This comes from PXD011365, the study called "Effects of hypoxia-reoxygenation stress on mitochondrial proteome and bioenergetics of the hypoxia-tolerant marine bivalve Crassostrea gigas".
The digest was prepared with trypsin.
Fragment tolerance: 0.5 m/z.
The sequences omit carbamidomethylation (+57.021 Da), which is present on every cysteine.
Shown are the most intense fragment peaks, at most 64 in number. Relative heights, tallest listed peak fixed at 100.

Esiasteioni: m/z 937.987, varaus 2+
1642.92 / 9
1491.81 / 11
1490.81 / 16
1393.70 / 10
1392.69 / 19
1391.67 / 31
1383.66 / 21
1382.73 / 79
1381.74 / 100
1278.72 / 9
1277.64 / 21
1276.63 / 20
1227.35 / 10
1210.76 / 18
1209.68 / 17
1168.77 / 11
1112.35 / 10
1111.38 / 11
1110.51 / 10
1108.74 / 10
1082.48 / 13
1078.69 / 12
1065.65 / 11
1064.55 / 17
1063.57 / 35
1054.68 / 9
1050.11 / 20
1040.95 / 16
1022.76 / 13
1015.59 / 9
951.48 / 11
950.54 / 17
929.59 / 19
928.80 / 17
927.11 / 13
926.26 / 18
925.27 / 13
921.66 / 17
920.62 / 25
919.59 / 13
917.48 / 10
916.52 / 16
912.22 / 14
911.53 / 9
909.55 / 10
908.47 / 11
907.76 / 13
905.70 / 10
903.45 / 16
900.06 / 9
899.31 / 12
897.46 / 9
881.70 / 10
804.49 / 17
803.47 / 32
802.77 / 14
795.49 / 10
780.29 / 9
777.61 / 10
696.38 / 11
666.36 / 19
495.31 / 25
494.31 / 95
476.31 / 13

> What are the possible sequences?
GTILVDNVLFHGDPYSK
ID confidence: confident, 99%

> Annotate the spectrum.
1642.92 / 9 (?)
1491.81 / 11 (y13 isotope)
1490.81 / 16 (y13)
1393.70 / 10 (?)
1392.69 / 19 (y12 isotope)
1391.67 / 31 (y12)
1383.66 / 21 (?)
1382.73 / 79 (b13 isotope)
1381.74 / 100 (b13)
1278.72 / 9 (?)
1277.64 / 21 (?)
1276.63 / 20 (y11)
1227.35 / 10 (?)
1210.76 / 18 (?)
1209.68 / 17 (b11)
1168.77 / 11 (?)
1112.35 / 10 (?)
1111.38 / 11 (?)
1110.51 / 10 (?)
1108.74 / 10 (?)
1082.48 / 13 (?)
1078.69 / 12 (?)
1065.65 / 11 (?)
1064.55 / 17 (y9 isotope)
1063.57 / 35 (y9)
1054.68 / 9 (b10-H2O)
1050.11 / 20 (?)
1040.95 / 16 (?)
1022.76 / 13 (?)
1015.59 / 9 (?)
951.48 / 11 (y8 isotope)
950.54 / 17 (y8)
929.59 / 19 (?)
928.80 / 17 (?)
927.11 / 13 (?)
926.26 / 18 (?)
925.27 / 13 (?)
921.66 / 17 (?)
920.62 / 25 (?)
919.59 / 13 (?)
917.48 / 10 (?)
916.52 / 16 (?)
912.22 / 14 (?)
911.53 / 9 (?)
909.55 / 10 (?)
908.47 / 11 (b9-NH3)
907.76 / 13 (?)
905.70 / 10 (?)
903.45 / 16 (?)
900.06 / 9 (?)
899.31 / 12 (?)
897.46 / 9 (?)
881.70 / 10 (?)
804.49 / 17 (y7 isotope)
803.47 / 32 (y7)
802.77 / 14 (?)
795.49 / 10 (b8-NH3)
780.29 / 9 (?)
777.61 / 10 (?)
696.38 / 11 (b7-NH3)
666.36 / 19 (y6)
495.31 / 25 (y4 isotope)
494.31 / 95 (y4)
476.31 / 13 (?)

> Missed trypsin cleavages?
There are none.